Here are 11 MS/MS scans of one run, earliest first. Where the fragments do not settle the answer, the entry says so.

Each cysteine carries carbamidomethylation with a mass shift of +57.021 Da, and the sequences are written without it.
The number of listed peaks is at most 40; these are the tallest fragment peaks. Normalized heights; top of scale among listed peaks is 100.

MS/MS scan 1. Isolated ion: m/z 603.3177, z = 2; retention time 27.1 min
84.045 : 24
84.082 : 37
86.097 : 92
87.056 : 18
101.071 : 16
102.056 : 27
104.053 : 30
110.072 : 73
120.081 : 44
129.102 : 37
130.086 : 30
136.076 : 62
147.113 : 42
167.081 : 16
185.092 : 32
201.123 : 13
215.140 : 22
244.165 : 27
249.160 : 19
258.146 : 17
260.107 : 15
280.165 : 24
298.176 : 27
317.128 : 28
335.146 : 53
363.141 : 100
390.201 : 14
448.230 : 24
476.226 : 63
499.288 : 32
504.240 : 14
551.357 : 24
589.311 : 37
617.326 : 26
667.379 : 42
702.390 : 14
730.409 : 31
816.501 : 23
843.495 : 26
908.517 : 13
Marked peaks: [(147.113, "y1 +K"), (390.201, "y3 +NE"), (504.240, "y4 +N"), (617.326, "y5 +L"), (730.409, "y6 +L"), (843.495, "y7 +L"), (363.141, "b4"), (476.226, "b5 +L"), (589.311, "b6 +L"), (702.390, "b7 +L"), (129.102, "y1-H2O"), (130.086, "y1-NH3"), (258.146, "y2-H2O"), (335.146, "a4"), (448.230, "a5"), (84.045, "E-H2O immonium"), (84.082, "K-NH3 immonium"), (86.097, "L/I immonium"), (87.056, "N immonium"), (102.056, "E immonium"), (110.072, "H immonium")]
Match: AN[Ammonia-loss]GHLLLNNEK
Certainty: moderate

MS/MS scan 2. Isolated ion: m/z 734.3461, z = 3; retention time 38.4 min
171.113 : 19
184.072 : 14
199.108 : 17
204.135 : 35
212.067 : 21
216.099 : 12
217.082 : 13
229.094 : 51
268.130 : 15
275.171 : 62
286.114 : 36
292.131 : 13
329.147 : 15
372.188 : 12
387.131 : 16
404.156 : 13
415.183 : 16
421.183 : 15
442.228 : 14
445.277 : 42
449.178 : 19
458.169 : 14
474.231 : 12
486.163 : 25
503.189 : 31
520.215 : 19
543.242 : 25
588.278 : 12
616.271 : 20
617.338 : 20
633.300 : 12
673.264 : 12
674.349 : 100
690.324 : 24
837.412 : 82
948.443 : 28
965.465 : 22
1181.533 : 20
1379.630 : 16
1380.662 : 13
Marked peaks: [(204.135, "y2 +GK"), (275.171, "y3 +A"), (445.277, "y5 +GI"), (674.349, "y8 +GGD"), (837.412, "y9 +Y"), (965.465, "y10 +Q"), (1181.533, "y12 +SE"), (690.324, "y14²⁺ +PT"), (229.094, "b2 +NN"), (286.114, "b3 +G"), (449.178, "b4 +Y"), (520.215, "b5 +A"), (633.300, "b6 +I"), (948.443, "y10-NH3"), (474.231, "y10-H2O²⁺"), (212.067, "b2-NH3"), (503.189, "b5-NH3"), (616.271, "b6-NH3"), (421.183, "a4"), (171.113, "int. GI"), (199.108, "int. TP"), (217.082, "int. SE"), (292.131, "int. QY"), (415.183, "int. PTSE"), (543.242, "int. PTSEQ")]
Match: NNGYAISTPTSEQYGGDGIAGK as its M+1 isotope
Certainty: very high
Molecular formula: C93H142N26O36
Monoisotopic mass: 2199.0080 Da
Bonds covered: 13 of 21
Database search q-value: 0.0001
Residues the ladder does not order: S7-T8, P9-T10, S11-E12, G15-D17, G18-I19, G21-K22

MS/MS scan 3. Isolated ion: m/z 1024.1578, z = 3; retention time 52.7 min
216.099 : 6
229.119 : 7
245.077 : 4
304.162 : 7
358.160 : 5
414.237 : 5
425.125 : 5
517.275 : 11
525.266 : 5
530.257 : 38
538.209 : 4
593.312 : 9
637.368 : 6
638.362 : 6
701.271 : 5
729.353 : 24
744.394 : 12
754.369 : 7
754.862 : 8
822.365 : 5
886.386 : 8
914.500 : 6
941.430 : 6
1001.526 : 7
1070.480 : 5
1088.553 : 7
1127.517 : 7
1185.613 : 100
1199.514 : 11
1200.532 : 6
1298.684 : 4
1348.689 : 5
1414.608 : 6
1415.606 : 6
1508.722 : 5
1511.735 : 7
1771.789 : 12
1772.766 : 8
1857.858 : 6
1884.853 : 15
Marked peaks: [(304.162, "y2 +ER"), (530.257, "y4 +PE"), (744.394, "y6 +TI"), (914.500, "y8 +GL"), (1001.526, "y9 +S"), (1088.553, "y10 +S"), (1185.613, "y11 +P"), (593.312, "y11²⁺"), (1298.684, "y12 +I"), (517.275, "b5"), (729.353, "b7 +PD"), (941.430, "b9 +PD"), (1070.480, "b10 +E"), (1199.514, "b11 +E"), (1414.608, "b13 +SQ"), (1771.789, "b16 +LDE"), (886.386, "b16²⁺"), (1884.853, "b17 +I"), (216.099, "int. SQ"), (229.119, "int. LD"), (245.077, "int. DE"), (358.160, "int. LDE"), (1415.606, "b13 13C")]
Match: SSSVRPDPDEESQLDEIPSSGLTIPEER as its M+1 isotope
Certainty: very high
Molecular formula: C127H205N35O53
Monoisotopic mass: 3068.4422 Da
Bonds covered: 14 of 27
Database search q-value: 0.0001
Residues the ladder does not order: S1-R5, P6-D7, P8-D9, S12-Q13, L14-E16, G21-L22, T23-I24, P25-E26, E27-R28

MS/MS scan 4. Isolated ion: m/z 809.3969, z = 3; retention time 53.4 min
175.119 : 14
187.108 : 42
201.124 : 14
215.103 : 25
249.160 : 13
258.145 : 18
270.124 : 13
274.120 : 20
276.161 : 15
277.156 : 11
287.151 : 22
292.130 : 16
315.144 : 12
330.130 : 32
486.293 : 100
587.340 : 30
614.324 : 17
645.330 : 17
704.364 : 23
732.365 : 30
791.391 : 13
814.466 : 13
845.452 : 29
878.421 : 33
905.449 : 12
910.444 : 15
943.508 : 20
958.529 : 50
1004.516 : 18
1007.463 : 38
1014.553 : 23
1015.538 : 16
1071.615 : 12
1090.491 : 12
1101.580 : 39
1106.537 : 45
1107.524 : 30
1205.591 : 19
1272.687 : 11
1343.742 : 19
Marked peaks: [(175.119, "y1 +R"), (276.161, "y2 +T"), (704.364, "y6"), (791.391, "y7 +S"), (878.421, "y8 +S"), (1007.463, "y9 +E"), (1106.537, "y10 +V"), (1205.591, "y11 +V"), (910.444, "y16²⁺"), (315.144, "b2 +QW"), (287.151, "a2")]
Match: QWPPPPPQ[Deamidated]YQVVESSGEIETR as its M+1 isotope
Certainty: low
Lower-ranked matches: QWPPPPPQYQ[Deamidated]VVESSGEIETR as its M+1 isotope - very low

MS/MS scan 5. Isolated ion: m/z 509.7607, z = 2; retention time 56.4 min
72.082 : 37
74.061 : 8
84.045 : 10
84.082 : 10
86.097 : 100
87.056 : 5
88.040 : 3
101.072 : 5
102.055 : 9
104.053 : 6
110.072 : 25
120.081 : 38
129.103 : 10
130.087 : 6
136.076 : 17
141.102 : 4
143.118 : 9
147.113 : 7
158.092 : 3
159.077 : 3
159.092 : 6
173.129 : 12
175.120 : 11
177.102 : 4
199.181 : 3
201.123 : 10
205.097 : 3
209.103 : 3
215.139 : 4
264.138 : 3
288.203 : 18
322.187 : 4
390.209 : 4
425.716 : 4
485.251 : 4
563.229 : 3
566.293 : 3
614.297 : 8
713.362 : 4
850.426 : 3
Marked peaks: [(175.120, "y1 +R"), (288.203, "y2 +L"), (566.293, "y4 +YD"), (713.362, "y5 +F"), (850.426, "y6 +H"), (425.716, "y6²⁺"), (158.092, "y1-NH3"), (141.102, "a2"), (209.103, "int. AH"), (563.229, "int. HFYD"), (86.097, "L/I immonium"), (88.040, "D immonium"), (110.072, "H immonium"), (120.081, "F immonium"), (136.076, "Y immonium")]
Match: PAHFYDLR
Certainty: moderate

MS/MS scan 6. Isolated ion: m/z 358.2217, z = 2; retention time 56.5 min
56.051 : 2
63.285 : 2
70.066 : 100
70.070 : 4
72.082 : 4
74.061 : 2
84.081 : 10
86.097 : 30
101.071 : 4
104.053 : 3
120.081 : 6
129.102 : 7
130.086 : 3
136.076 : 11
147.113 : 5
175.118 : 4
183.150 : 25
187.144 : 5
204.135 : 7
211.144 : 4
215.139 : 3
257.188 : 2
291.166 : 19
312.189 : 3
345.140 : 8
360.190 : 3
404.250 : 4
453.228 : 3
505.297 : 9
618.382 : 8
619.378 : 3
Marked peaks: [(147.113, "y1 +K"), (204.135, "y2 +G"), (291.166, "y3 +S"), (404.250, "y4 +I"), (505.297, "y5 +T"), (618.382, "y6 +L"), (211.144, "b2 +PL"), (312.189, "b3 +T"), (129.102, "y1-H2O"), (130.086, "y1-NH3"), (183.150, "a2"), (187.144, "int. LT-CO"), (215.139, "int. LT"), (70.066, "P immonium"), (74.061, "T immonium"), (84.081, "K-NH3 immonium"), (86.097, "L/I immonium")]
Match: PLTISGK
Certainty: very high
Molecular formula: C32H58N8O10
Monoisotopic mass: 714.4276 Da
Bonds covered: 6 of 6
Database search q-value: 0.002
Residues the ladder does not order: none

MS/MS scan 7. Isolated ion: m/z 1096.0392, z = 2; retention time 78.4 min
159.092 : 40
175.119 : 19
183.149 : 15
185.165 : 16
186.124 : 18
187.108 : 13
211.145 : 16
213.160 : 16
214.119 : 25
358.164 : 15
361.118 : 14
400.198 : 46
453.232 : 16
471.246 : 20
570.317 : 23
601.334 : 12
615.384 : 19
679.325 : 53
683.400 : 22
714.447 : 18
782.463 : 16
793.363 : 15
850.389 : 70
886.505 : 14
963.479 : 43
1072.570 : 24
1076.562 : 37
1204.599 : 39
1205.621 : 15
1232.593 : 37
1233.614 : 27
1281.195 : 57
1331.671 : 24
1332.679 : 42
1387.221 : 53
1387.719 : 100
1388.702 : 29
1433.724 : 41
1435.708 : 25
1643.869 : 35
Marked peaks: [(175.119, "y1 +R"), (453.232, "y3 +FM"), (679.325, "y5 +PE"), (793.363, "y6 +N"), (850.389, "y7 +G"), (963.479, "y8 +L"), (1076.562, "y9 +L"), (1204.599, "y10 +Q"), (1332.679, "y11 +Q"), (1433.724, "y12 +T"), (1643.869, "y14 +PI"), (187.108, "b2 +SV"), (361.118, "int. MDN")]
Match: SVMDNPITQQLLGNPEFMR as its M+1 isotope
Certainty: high
Lower-ranked matches: SVMDN[Deamidated]PITQQLLGNPEFMR - very low
Either deamidation, or the instrument picked a heavier isotope.
Molecular formula: C94H152N26O30S2
Monoisotopic mass: 2189.0609 Da
Bonds covered: 12 of 18
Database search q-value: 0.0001
Residues the ladder does not order: S1-V2, M3-N5, P6-I7, P15-E16, F17-M18

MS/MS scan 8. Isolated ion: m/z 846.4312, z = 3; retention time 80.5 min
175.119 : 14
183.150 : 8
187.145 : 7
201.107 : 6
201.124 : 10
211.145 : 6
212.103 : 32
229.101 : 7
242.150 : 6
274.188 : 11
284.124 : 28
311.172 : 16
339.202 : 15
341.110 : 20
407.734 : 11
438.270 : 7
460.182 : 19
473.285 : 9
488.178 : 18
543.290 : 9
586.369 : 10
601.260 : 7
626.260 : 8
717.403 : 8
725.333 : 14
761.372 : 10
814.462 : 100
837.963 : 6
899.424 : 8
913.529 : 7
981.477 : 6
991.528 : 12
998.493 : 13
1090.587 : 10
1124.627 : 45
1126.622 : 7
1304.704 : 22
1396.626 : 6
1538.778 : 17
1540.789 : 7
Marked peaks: [(175.119, "y1 +R"), (473.285, "y4 +AIN"), (586.369, "y5 +L"), (717.403, "y6 +M"), (814.462, "y7 +P"), (407.734, "y7²⁺"), (913.529, "y8 +V"), (1124.627, "y10 +PN"), (1538.778, "y14"), (899.424, "b9"), (998.493, "b10 +V"), (761.372, "y14-NH3²⁺"), (981.477, "b10-NH3"), (201.124, "a2"), (183.150, "int. PI-CO"), (201.107, "int. MP-CO"), (211.145, "int. PI"), (212.103, "int. PN"), (229.101, "int. MP"), (242.150, "int. IQ"), (284.124, "int. PAD"), (311.172, "int. PNV"), (339.202, "int. PIQ"), (438.270, "int. PIQV"), (626.260, "int. PADMPN")]
Match: DLGGMSPIQVPADMPNVPMLAINR as its M+1 isotope
Certainty: high
Molecular formula: C109H182N30O33S3
Monoisotopic mass: 2535.2648 Da
Bonds covered: 9 of 23
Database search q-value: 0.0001
Residues the ladder does not order: D1-Q9, P11-M14, P15-N16, A21-N23

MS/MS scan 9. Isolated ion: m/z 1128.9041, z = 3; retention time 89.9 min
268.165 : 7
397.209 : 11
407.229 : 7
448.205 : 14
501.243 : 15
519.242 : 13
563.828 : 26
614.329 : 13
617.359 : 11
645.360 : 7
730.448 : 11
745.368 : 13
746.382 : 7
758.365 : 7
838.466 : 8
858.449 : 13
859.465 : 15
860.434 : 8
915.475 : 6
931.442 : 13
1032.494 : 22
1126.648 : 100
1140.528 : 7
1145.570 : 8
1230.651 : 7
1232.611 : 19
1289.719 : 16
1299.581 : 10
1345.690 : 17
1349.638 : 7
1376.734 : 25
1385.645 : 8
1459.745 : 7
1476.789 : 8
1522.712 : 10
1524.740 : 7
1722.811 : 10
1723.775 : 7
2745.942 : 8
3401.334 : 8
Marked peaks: [(617.359, "y6"), (730.448, "y7 +I"), (1126.648, "y11"), (563.828, "y11²⁺"), (1289.719, "y12 +Y"), (645.360, "y12²⁺"), (1376.734, "y13 +S"), (501.243, "b6"), (614.329, "b7 +L"), (745.368, "b8 +M"), (858.449, "b9 +L"), (915.475, "b10 +G"), (268.165, "int. PGL"), (397.209, "int. PGLE")]
Match: AGGPAFLMLGGEGPESSYWVSYPGLEITNLAAK as its M+2 isotope
Certainty: high
Molecular formula: C155H232N36O47S
Monoisotopic mass: 3381.6591 Da
Bonds covered: 10 of 32
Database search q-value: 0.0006
Residues the ladder does not order: A1-F6, G11-V20, P23-E26, T28-K33

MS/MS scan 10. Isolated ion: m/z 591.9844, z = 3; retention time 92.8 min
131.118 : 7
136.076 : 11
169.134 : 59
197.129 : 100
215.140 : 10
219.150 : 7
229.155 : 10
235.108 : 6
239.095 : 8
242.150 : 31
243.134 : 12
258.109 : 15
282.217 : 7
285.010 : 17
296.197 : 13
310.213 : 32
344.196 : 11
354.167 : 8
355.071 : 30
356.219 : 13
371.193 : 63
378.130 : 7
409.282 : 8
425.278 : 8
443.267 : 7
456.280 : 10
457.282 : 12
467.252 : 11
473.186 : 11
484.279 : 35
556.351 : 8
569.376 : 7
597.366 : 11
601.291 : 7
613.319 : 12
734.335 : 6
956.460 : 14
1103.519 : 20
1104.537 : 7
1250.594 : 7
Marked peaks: [(229.155, "y2 +IP"), (425.278, "y4 +PV"), (242.150, "b2 +IQ"), (371.193, "b3 +E"), (484.279, "b4 +I"), (597.366, "b5 +L"), (956.460, "b8 +EDD"), (1103.519, "b9 +F"), (1250.594, "b10 +F"), (310.213, "y3-H2O"), (354.167, "b3-NH3"), (467.252, "b4-NH3"), (456.280, "a4"), (296.197, "int. VPV"), (344.196, "int. FVP"), (356.219, "int. EIL"), (378.130, "int. DDF"), (409.282, "int. VPVI"), (443.267, "int. FVPV"), (473.186, "int. LEDD")]
Match: IQEILEDDFFVPVIP
Certainty: very high
Molecular formula: C85H128N16O25
Monoisotopic mass: 1772.9237 Da
Bonds covered: 9 of 14
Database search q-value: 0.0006
Residues the ladder does not order: I1-Q2, E6-D8, P12-V13, I14-P15

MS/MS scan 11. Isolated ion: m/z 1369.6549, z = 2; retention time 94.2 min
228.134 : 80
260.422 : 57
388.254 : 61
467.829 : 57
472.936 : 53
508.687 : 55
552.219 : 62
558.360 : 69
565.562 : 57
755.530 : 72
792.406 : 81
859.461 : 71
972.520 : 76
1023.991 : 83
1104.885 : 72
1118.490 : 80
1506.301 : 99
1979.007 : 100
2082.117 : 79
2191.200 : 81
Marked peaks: [(388.254, "y3 +LQK"), (558.360, "y5 +AV"), (228.134, "b2 +VQ")]
Match: VQLTDSDPDDDDELCTVIFAVLQK as its M+2 isotope
Certainty: low

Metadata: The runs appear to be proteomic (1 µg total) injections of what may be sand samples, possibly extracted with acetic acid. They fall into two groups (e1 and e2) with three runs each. The proteins were cleaved with trypsin. Ions fragmented via HCD.